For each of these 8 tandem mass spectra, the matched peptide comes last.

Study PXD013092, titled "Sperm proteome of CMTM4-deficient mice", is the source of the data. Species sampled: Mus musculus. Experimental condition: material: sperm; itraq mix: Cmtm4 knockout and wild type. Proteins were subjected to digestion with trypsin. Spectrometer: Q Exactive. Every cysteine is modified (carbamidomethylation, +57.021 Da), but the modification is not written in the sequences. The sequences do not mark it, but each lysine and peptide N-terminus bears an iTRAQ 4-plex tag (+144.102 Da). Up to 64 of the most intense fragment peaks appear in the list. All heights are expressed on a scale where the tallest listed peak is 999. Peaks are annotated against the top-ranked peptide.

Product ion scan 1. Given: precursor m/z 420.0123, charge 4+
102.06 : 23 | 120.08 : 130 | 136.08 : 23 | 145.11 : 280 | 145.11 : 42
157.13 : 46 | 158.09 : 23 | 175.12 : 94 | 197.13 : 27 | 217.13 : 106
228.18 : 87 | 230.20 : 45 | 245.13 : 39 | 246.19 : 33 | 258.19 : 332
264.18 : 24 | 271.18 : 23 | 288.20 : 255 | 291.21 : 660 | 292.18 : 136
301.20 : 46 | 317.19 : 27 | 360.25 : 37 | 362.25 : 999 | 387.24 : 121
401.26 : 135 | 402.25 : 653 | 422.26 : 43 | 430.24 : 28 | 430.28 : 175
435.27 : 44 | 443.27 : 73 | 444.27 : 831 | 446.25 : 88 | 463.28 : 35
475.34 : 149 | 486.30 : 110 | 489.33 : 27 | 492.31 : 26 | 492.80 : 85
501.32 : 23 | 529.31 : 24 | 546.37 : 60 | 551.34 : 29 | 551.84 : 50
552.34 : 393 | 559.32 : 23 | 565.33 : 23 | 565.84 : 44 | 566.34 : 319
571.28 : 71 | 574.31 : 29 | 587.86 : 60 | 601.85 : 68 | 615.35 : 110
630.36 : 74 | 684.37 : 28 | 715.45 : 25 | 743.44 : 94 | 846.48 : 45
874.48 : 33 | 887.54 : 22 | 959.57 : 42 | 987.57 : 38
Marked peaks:
362.25  y(2)
444.27  b(5)++
291.21  y(1)
402.25  internal EK
258.19  b(1)
566.34  b(7)++
145.11  intact tag
475.34  y(3)
120.08  F immonium
387.24  b(2)
486.30  b(3)
615.35  b(4)
217.13  internal PF-CO
492.80  b(6)++
630.36  internal EVEK
601.85  b(8)++
546.37  y(4)
587.86  y(8)-NH3++
230.20  a(1)
435.27  b(5)-H2O++
245.13  internal PF
102.06  E immonium
501.32  internal VEK
887.54  b(5)
Proposed sequence: IEVEKPFAIAK (prob. 0.99)

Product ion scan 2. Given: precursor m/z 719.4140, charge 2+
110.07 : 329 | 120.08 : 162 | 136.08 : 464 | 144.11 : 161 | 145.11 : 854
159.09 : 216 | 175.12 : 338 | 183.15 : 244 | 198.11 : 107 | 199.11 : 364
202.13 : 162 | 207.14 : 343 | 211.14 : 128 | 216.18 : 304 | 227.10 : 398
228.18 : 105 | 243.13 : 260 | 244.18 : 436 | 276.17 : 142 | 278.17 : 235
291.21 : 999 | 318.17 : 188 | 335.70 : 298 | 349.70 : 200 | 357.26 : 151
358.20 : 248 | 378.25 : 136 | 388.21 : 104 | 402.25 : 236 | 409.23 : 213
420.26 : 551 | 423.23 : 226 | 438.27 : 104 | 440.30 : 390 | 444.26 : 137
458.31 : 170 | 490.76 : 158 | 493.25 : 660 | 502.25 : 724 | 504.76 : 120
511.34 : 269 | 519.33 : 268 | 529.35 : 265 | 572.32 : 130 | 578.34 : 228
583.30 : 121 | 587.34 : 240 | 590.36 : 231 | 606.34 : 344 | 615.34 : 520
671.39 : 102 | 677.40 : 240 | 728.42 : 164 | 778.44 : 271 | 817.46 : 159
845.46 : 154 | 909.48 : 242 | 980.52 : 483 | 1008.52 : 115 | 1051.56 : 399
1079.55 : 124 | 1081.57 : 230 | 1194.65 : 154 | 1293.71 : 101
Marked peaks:
291.21  y(1)
145.11  intact tag
420.26  y(2)
980.52  y(8)
244.18  b(1)
440.30  b(3)-H2O
216.18  a(1)
778.44  y(6)
511.34  b(4)-H2O
519.33  y(3)
529.35  b(4)
909.48  y(7)
677.40  y(5)
402.25  y(2)-H2O
590.36  y(4)
1081.57  y(9)
458.31  b(3)
490.76  y(8)++
1194.65  y(10)
357.26  b(2)
Proposed sequence: VLTAMTSAVEK (prob. 0.99)

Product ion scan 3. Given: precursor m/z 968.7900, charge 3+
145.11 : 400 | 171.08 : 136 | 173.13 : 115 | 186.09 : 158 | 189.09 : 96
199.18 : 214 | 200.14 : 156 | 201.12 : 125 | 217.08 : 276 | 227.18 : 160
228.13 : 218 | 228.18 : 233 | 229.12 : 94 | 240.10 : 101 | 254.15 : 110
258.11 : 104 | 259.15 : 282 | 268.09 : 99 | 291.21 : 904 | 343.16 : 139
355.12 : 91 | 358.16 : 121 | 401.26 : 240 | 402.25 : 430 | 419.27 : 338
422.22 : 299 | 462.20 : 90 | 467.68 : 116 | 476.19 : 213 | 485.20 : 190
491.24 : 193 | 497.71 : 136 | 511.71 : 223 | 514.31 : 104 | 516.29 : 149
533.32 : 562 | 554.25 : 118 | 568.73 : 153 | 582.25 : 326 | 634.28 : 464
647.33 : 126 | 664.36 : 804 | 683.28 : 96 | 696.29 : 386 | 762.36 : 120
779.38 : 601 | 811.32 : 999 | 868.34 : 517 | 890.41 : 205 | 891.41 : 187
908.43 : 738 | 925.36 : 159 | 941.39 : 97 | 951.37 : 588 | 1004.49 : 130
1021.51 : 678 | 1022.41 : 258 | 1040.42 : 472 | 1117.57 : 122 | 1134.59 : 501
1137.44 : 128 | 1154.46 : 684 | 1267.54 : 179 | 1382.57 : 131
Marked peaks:
811.32  b(5)
291.21  y(1)
664.36  y(4)
908.43  y(6)
1154.46  b(9)
1021.51  y(7)
779.38  y(5)
951.37  b(7)-H2O
533.32  y(3)
868.34  b(6)
1134.59  y(8)
1040.42  b(8)
402.25  y(2)-NH3
145.11  intact tag
696.29  b(4)
419.27  y(2)
582.25  b(3)
422.22  b(2)
259.15  b(1)
217.08  internal DT
1022.41  b(8)-H2O
401.26  y(2)-H2O
228.13  internal NL
199.18  internal IL-CO
890.41  y(6)-H2O
891.41  y(6)-NH3
1267.54  b(10)
227.18  internal IL
186.09  internal AN
200.14  internal NL-CO
516.29  y(3)-NH3
343.16  internal NLD
171.08  internal TS-H2O
1382.57  b(11)
1004.49  y(7)-NH3
1137.44  b(9)-NH3
647.33  y(4)-NH3
201.12  internal SI
1117.57  y(8)-NH3
358.16  internal IED
762.36  y(5)-NH3
554.25  a(3)
173.13  internal SI-CO
189.09  internal TS
229.12  internal LD
Proposed sequence: NYCNDGTANLDTSSILIEDMNQK (prob. 0.99)

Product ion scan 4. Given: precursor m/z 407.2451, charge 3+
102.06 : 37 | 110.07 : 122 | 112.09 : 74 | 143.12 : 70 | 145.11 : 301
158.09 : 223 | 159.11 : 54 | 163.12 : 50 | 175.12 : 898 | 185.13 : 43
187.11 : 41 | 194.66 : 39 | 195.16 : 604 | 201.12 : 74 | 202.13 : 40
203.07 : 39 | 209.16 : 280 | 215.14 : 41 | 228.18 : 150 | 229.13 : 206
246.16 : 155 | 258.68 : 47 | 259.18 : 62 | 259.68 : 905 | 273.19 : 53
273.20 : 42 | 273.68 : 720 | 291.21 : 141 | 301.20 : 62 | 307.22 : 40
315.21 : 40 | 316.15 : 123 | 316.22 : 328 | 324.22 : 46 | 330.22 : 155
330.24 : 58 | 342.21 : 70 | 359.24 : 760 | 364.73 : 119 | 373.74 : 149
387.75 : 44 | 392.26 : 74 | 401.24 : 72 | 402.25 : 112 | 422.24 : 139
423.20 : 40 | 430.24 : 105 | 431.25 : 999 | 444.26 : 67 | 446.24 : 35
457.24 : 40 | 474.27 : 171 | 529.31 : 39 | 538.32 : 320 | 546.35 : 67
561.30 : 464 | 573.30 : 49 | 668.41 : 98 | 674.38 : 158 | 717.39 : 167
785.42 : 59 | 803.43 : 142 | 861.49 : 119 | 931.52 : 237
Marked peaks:
431.25  b(5)++
175.12  y(1)
359.24  y(3)
273.68  b(2)++
561.30  y(5)
145.11  intact tag
209.16  b(1)++
158.09  y(1)-NH3
229.13  y(2)-NH3
474.27  y(4)
674.38  y(6)
330.22  b(3)++
246.16  y(2)
373.74  b(4)++
803.43  y(7)
422.24  b(5)-H2O++
316.15  internal LSD
861.49  b(5)
364.73  b(4)-H2O++
201.12  internal LS
112.09  R-NH3 immonium
401.24  p-H2O+++
342.21  y(3)-NH3
546.35  b(2)
785.42  y(7)-H2O
185.13  internal IA
457.24  y(4)-NH3
203.07  internal SD
102.06  E immonium
Proposed sequence: KELSDIAR (prob. 0.95); or KELSDLAR (prob. 0.05)

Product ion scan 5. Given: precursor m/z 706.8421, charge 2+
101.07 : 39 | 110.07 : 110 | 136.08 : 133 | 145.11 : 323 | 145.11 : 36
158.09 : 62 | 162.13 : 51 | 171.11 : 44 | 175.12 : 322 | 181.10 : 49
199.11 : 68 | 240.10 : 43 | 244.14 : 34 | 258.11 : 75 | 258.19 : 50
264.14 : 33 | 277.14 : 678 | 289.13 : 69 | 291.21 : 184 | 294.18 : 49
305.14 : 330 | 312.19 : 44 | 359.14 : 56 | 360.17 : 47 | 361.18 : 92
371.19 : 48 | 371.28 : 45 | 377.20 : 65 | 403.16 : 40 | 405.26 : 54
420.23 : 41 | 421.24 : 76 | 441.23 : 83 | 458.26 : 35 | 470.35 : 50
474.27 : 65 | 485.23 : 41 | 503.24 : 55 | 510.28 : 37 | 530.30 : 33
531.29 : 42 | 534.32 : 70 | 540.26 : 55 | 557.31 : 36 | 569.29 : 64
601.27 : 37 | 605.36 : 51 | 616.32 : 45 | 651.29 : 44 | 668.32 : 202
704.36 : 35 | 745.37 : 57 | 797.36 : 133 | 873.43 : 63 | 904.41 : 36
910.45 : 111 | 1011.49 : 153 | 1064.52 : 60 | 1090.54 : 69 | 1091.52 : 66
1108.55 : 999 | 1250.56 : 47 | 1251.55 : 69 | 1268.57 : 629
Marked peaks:
1108.55  y(9)
277.14  a(1)
305.14  b(1)
145.11  intact tag
175.12  y(1)
668.32  y(5)
1011.49  y(8)
136.08  Y immonium
797.36  y(6)
910.45  y(7)
441.23  internal PTLE
258.11  internal EQ
289.13  y(2)-NH3
1090.54  y(9)-H2O
199.11  internal PT
1091.52  y(9)-NH3
377.20  y(3)
569.29  internal PTLEQ
873.43  b(6)
158.09  y(1)-NH3
745.37  b(5)
540.26  y(4)
503.24  b(3)
181.10  internal PT-H2O
294.18  internal PTL-H2O
371.19  internal LEQ
360.17  y(3)-NH3
616.32  b(4)
312.19  internal PTL
171.11  internal PT-CO
651.29  y(5)-NH3
240.10  internal EQ-H2O
485.23  b(3)-H2O
101.07  Q immonium
Proposed sequence: CPTLEQYAMR (prob. 0.99)

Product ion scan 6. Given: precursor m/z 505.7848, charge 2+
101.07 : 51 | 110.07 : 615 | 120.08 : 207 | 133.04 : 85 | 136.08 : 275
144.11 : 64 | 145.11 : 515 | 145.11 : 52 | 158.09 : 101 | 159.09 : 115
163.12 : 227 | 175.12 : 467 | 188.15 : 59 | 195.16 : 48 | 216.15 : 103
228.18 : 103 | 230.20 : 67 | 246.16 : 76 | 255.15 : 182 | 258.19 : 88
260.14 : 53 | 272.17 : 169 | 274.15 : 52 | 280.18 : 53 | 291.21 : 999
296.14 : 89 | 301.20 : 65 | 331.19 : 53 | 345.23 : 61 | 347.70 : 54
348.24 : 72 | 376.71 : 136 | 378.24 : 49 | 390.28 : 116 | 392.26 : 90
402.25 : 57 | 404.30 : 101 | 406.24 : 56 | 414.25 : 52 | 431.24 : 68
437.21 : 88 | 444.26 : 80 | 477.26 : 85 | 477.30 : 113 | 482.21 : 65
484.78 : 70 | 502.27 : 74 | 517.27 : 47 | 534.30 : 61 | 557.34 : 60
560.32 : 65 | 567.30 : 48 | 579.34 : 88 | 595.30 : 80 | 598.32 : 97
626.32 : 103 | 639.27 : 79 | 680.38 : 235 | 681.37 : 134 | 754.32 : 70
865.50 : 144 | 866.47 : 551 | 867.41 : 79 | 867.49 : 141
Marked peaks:
110.07  H immonium
145.11  intact tag
175.12  y(1)
680.38  y(6)
255.15  y(2)-NH3
272.17  y(2)
159.09  W immonium
626.32  b(4)
158.09  y(1)-NH3
598.32  a(4)
296.14  internal TGH
579.34  y(5)
331.19  b(1)
Proposed sequence: WTGHIPR (prob. 0.98)

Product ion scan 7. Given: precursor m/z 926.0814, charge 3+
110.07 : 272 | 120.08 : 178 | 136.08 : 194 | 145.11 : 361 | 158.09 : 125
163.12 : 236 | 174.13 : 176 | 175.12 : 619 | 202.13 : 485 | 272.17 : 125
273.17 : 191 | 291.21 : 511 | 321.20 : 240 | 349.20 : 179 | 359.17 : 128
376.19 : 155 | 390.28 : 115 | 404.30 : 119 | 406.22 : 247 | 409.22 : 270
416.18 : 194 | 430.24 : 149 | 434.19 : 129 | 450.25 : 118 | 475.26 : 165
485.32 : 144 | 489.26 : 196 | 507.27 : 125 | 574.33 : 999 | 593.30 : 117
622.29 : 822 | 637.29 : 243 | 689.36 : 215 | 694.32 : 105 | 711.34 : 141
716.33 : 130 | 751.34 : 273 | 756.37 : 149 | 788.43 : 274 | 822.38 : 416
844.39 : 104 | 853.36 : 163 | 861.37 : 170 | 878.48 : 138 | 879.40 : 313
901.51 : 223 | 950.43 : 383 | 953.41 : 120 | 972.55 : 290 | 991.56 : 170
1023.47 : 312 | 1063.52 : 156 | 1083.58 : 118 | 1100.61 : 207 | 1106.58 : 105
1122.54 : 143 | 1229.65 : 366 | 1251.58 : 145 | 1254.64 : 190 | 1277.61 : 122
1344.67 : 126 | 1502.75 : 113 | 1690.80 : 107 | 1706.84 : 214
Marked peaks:
175.12  y(1)
822.38  b(6)
145.11  intact tag
1023.47  y(9)
637.29  b(4)
120.08  F immonium
853.36  y(7)
1251.58  y(11)
1122.54  y(10)
158.09  y(1)-NH3
953.41  b(7)
450.25  y(4)
694.32  b(5)
Proposed sequence: ESFEGQMTEDNIEVGICNEAGFR (prob. 0.90)

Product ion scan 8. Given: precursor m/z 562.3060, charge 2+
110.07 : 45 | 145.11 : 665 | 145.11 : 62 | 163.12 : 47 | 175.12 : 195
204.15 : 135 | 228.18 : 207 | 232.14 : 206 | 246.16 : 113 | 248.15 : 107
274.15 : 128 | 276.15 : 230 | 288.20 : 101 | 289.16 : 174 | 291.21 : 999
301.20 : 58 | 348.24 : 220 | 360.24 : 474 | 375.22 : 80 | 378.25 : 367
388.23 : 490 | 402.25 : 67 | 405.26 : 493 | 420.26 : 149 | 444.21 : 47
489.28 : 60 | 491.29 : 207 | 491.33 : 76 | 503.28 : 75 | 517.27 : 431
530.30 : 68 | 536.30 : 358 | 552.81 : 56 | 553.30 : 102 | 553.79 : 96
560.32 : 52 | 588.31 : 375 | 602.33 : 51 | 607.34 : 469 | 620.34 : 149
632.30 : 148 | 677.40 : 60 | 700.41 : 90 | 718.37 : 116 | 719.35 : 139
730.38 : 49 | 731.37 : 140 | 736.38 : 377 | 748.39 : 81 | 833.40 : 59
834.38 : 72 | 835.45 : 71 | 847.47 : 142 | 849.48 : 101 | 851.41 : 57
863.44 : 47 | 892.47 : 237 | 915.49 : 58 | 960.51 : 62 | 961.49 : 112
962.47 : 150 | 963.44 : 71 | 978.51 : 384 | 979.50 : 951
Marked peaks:
291.21  y(1)
145.11  intact tag
405.26  y(2)
388.23  b(3)
360.24  a(3)
607.34  y(4)
517.27  b(4)
736.38  y(5)
588.31  b(5)
536.30  y(3)
892.47  y(7)
232.14  b(1)
289.16  b(2)
719.35  b(6)
204.15  a(1)
718.37  y(5)-H2O
553.30  p-H2O++
553.79  p-NH3++
835.45  y(6)
489.28  a(4)
833.40  b(7)
560.32  a(5)
Proposed sequence: SGVEAMNK (prob. 0.99)